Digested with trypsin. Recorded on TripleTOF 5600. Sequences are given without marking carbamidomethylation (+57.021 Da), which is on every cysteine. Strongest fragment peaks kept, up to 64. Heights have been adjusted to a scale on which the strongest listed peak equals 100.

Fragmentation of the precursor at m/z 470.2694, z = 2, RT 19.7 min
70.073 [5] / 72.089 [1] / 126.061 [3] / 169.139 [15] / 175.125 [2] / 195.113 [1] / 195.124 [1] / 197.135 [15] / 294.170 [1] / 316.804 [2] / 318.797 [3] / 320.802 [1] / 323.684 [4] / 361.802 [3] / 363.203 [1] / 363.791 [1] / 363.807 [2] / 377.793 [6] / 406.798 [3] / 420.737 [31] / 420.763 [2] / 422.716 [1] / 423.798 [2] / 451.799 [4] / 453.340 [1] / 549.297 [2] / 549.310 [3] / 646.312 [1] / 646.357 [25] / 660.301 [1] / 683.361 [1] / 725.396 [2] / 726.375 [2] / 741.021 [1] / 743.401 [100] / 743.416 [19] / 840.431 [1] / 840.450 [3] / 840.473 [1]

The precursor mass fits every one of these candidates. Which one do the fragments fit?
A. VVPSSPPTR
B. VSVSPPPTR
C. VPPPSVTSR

Best fit: C

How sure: almost certain, 99%
Marked peaks:
a2: 169.139
y1: 175.125
internal-PP: 195.113
b2: 197.135
b3: 294.170
y6²⁺: 323.684
y3: 363.203
y8²⁺: 420.737
y5: 549.297
y6: 646.357
y7-H2O: 725.396
y7-NH3: 726.375
y7: 743.401
y8: 840.450